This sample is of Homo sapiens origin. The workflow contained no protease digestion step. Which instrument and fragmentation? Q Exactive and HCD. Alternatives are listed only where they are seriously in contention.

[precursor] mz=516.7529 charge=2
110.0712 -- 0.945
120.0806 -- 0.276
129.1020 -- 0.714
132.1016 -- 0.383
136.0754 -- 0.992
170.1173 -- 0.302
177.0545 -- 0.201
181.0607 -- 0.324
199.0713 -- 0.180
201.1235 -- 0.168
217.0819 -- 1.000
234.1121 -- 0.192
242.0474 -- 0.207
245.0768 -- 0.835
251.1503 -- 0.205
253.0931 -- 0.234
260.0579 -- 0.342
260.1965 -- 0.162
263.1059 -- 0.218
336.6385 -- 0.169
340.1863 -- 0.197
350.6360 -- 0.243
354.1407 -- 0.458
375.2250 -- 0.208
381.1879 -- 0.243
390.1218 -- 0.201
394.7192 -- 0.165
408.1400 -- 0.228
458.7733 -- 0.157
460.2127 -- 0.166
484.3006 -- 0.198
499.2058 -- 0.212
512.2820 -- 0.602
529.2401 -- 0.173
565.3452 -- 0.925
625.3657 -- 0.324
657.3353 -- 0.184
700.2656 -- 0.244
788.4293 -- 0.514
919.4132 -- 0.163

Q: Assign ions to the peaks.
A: 132.1016 y1+ +L, 260.1965 y2+ +K, 375.2250 y3+ +D, 512.2820 y4+ +H, 625.3657 y5+ +L, 788.4293 y6+ +Y, 394.7192 y6++, 245.0768 b2+ +DE, 408.1400 b3+ +Y, 217.0819 a2+, 251.1503 int. LH, 253.0931 int. HD, 381.1879 int. HDK, 529.2401 int. YLHD, 110.0712 Imm-H, 136.0754 Imm-Y

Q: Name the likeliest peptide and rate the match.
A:
* DEYLHDKL (prob. 0.99)

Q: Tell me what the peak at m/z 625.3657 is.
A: m/z 625.3657 is identified as y5+, representing the last 5 residues (LHDKL), charge 1+.